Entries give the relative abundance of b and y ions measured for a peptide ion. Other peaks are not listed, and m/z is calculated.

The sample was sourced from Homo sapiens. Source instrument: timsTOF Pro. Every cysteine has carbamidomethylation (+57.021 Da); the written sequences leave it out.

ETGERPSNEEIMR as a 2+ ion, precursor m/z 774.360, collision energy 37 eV
288.119	27	b3
306.159	9	y2
417.162	30	b4
419.243	84	y3
548.286	100	y4
573.263	100	b5
670.315	50	b6
677.329	22	y5
757.348	49	b7
791.372	18	y6
878.404	9	y7
975.456	49	y8
1000.433	21	b9
1129.476	8	b10
1242.560	19	b11
1373.600	9	b12

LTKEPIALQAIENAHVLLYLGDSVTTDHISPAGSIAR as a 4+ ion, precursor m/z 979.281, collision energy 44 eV
343.234	39	b3
436.253	31	y9++
446.272	40	y4
472.277	100	b4
504.783	48	y10++
569.329	30	b5
663.344	32	y13++
671.383	16	y7
682.413	16	b6
711.404	17	b13++
746.922	20	b14++
753.451	26	b7
758.416	78	y8
813.908	47	y16++
815.452	49	b15++
842.418	64	y17++
864.986	8	b16++
866.535	32	b8
871.500	8	y9
898.961	30	y18++
921.528	47	b17++
978.070	26	b18++
980.492	60	y19++
994.593	7	b9
1008.559	8	y10
1037.034	45	y20++
1093.576	51	y21++
1123.585	10	y11
1144.654	49	b21++
1178.714	21	b11
1211.640	31	y23++
1460.762	75	y28++
1626.808	8	y16

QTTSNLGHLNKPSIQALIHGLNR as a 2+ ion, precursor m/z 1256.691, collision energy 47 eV
459.267	25	y4
596.326	100	y5
645.320	32	b6
822.494	93	y7
839.401	25	b8
893.532	98	y8
952.485	45	b9
1318.759	27	y12

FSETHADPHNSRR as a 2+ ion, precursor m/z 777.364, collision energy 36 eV
465.198	32	b4
602.257	32	b5
673.294	36	b6
766.407	100	y6
788.321	61	b7

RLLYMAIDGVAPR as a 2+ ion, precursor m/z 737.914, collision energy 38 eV
272.172	38	y2
343.209	29	y3
383.277	23	b3
442.277	33	y4
499.299	100	y5
546.340	26	b4
614.326	30	y6
677.380	24	b5
727.410	16	y7
748.417	14	b6
798.447	33	y8
929.487	17	y9
976.528	31	b8
1033.550	13	b9
1092.551	11	y10
1132.618	17	b10
1203.655	23	b11
1205.635	11	y11
1318.719	19	y12

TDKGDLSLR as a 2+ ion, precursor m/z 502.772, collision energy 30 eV
288.203	37	y2
375.235	60	y3
488.319	48	y4
603.346	34	y5
660.367	100	y6
788.462	68	y7
903.489	20	y8

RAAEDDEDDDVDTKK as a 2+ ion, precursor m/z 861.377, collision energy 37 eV
275.208	37	y2
376.255	76	y3
428.225	34	b4
491.282	72	y4
543.252	43	b5
590.351	38	y5
658.279	30	b6
705.378	71	y6
820.405	53	y7
902.349	76	b8
935.432	29	y8
1017.376	100	b9
1064.474	14	y9
1132.402	63	b10
1179.501	29	y10
1231.471	13	b11
1346.498	13	b12

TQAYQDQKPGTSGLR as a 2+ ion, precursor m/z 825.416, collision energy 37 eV
230.114	18	b2
301.151	25	b3
345.224	14	y3
432.257	9	y4
464.214	20	b4
533.304	9	y5
590.326	8	y6
592.273	10	b5
687.378	100	y7
707.299	20	b6
815.473	25	y8
835.358	2	b7
943.532	25	y9
963.453	17	b8
1058.559	17	y10
1186.617	10	y11
1305.607	5	b12
1349.681	5	y12
1420.718	2	y13

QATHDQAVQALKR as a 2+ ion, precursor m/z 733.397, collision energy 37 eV
301.151	61	b3
416.298	32	y3
487.335	48	y4
553.237	61	b5
615.394	55	y5
681.295	15	b6
714.462	34	y6
752.332	25	b7
785.499	31	y7
851.401	19	b8
913.558	34	y8
1028.585	100	y9
1050.496	8	b10
1165.644	41	y10
1266.691	7	y11

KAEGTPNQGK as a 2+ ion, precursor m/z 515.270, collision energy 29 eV
204.134	100	y2
329.182	25	b3
332.193	55	y3
386.203	34	b4
446.236	26	y4
487.251	76	b5
543.289	13	y5
644.336	16	y6
698.347	46	b7
701.358	14	y7
826.405	47	b8
830.400	23	y8
883.427	12	b9
901.437	60	y9